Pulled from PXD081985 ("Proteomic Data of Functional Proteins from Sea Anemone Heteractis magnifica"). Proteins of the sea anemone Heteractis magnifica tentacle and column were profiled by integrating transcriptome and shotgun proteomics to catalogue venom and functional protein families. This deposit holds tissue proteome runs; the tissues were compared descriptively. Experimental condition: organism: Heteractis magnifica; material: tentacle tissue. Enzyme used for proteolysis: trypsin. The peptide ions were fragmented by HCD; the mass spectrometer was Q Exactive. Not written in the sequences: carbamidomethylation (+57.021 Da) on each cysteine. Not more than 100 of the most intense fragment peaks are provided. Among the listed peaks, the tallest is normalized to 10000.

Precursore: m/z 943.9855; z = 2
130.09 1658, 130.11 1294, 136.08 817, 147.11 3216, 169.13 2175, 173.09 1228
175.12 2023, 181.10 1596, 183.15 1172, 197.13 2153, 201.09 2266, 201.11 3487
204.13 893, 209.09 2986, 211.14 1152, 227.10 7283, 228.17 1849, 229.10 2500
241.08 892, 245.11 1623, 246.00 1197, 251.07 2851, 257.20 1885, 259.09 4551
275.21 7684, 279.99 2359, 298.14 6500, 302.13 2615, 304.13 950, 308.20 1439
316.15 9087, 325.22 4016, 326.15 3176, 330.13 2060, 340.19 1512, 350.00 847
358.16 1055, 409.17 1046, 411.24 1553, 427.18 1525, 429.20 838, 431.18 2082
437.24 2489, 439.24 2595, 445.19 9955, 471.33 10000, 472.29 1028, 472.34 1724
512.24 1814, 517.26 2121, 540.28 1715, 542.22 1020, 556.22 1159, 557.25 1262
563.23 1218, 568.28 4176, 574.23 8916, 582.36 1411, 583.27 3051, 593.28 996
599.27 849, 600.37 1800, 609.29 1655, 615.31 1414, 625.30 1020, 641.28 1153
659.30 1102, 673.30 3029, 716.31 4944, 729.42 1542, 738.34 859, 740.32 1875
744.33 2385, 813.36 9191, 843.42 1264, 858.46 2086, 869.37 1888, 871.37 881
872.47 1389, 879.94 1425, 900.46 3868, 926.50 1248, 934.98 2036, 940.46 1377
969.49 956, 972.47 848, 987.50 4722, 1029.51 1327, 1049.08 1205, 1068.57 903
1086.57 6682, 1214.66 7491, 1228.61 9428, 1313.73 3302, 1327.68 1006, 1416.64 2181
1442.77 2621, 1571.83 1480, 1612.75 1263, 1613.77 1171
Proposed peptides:
1) [Acetyl]-TTAEEVKVEEEEPVKK (confidence 99%)
Chemical formula: C81H135N19O32 | Error: +2.3 ppm | Intensity explained: 57% | Precursor neutral mass: 1885.956 Da
Annotation: 147.11 = y1, 275.21 = y2, 471.33 = y4, 600.37 = y5, 729.42 = y6, 858.46 = y7, 987.50 = y8, 1086.57 = y9, 1214.66 = y10, 1313.73 = y11, 1442.77 = y12, 1571.83 = y13, 245.11 = b2, 316.15 = b3, 445.19 = b4, 574.23 = b5, 673.30 = b6, 900.46 = b8, 1029.51 = b9, 1416.64 = b12, 1612.75 = b14, 130.09 = y1-NH3, 257.20 = y2-H2O, 582.36 = y5-H2O, 969.49 = y8-H2O, 227.10 = b2-H2O, 298.14 = b3-H2O, 427.18 = b4-H2O, 556.22 = b5-H2O, 872.47 = a8, 934.98 = p-H2O²⁺, 169.13 = internal PV-CO, 173.09 = internal TA, 197.13 = internal PV, 201.09 = internal AE, 228.17 = internal VK, 241.08 = internal EE-H2O, 259.09 = internal EE, 302.13 = internal TAE, 325.22 = internal PVK, 330.13 = internal AEE, 358.16 = internal EEV, 429.20 = internal AEEV, 431.18 = internal TAEE